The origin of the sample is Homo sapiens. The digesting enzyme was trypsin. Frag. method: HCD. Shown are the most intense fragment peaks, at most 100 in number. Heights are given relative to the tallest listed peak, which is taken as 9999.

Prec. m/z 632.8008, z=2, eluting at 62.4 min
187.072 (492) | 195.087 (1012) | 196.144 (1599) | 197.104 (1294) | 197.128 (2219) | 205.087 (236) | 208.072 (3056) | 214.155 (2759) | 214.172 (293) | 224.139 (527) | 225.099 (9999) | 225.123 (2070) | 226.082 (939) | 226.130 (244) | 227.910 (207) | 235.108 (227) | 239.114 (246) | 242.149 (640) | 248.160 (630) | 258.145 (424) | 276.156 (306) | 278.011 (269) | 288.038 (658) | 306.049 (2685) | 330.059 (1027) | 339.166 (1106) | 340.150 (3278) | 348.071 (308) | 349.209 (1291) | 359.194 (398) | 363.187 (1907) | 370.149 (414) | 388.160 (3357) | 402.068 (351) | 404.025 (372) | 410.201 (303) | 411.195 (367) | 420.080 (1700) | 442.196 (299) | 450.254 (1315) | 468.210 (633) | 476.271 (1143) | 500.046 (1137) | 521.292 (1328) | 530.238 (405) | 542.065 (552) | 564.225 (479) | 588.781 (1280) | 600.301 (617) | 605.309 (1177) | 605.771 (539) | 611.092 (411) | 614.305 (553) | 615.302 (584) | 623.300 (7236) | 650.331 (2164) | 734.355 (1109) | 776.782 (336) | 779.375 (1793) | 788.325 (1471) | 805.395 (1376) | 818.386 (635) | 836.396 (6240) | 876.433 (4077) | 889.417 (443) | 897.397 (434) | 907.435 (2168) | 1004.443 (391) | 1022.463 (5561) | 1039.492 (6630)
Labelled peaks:
y2: 248.16
y3: 349.21
y4: 450.25
y5: 521.29
y6: 650.33
y7: 779.38
y8: 836.40
y9: 907.44
y10: 1022.46
b2: 242.15
y8-H2O: 818.39
y9-H2O: 889.42
y10-H2O: 1004.44
b2-H2O: 224.14
b2-NH3: 225.12
b3-H2O: 339.17
b3-NH3: 340.15
b4-H2O: 410.20
b5-NH3: 468.21
b9-H2O: 897.40
a2: 214.16
precursor-H2O^2: 623.30
DA internal: 187.07
Candidate peptides:
  QLDAGEEATTTK picked at isotope +1	0.90
PTMs: none | Chemical formula: C51H86N14O23 | Monoisotopic mass: 1262.5990 Da | Cleavages seen: 9 of 11 | Source protein: Prolyl 4-hydroxylase subunit alpha-2 (P4HA2, O15460) | Protein positions: 195-206 | Observed mass: 1263.587 Da (M+1 peak) | Residues the ladder does not order: Q1-L2, T11-K12